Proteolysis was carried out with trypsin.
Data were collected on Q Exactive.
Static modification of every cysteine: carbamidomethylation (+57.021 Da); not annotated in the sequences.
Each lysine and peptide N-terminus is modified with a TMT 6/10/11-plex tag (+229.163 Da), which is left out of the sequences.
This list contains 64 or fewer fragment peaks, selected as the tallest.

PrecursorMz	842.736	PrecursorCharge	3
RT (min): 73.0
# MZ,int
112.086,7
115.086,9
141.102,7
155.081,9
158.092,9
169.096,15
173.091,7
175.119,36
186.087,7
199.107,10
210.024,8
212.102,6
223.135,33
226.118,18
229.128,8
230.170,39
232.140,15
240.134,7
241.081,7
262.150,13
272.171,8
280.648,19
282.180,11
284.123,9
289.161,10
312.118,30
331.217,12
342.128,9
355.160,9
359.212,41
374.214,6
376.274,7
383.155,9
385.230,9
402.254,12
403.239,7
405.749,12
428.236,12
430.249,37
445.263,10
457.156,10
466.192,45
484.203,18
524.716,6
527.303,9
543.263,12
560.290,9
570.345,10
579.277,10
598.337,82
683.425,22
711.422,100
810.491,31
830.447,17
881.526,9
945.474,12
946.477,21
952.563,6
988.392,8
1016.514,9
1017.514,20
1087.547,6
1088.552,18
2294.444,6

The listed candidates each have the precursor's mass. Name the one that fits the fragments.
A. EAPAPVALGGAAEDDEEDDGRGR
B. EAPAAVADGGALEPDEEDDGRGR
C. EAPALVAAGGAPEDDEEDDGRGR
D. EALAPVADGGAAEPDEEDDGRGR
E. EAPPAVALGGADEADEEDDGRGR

Answer: C, EAPALVAAGGAPEDDEEDDGRGR. Count of matched b and y ions: 11 for A, 11 for B, 15 for C, 12 for D and 10 for E.

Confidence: 0.99
Peak assignments: 112.086 = imm R-NH3 | 141.102 = AP-CO internal | 158.092 = y1-NH3 | 169.096 = AP internal | 175.119 = y1 | 186.087 = AGG internal | 223.135 = y4++ | 226.118 = GAP internal | 230.170 = tag ion | 232.140 = y2 | 240.134 = APA internal | 280.648 = y5++ | 282.180 = PAL internal | 331.217 = a1 | 342.128 = PED internal | 355.160 = GAPE internal | 359.212 = b1 | 402.254 = a2 | 428.236 = y4-NH3 | 430.249 = b2 | 445.263 = y4 | 457.156 = PEDD internal | 524.716 = y9++ | 527.303 = b3 | 543.263 = y5-NH3 | 560.290 = y5 | 570.345 = a4 | 598.337 = b4 | 683.425 = a5 | 711.422 = b5 | 810.491 = b6 | 881.526 = b7 | 952.563 = b8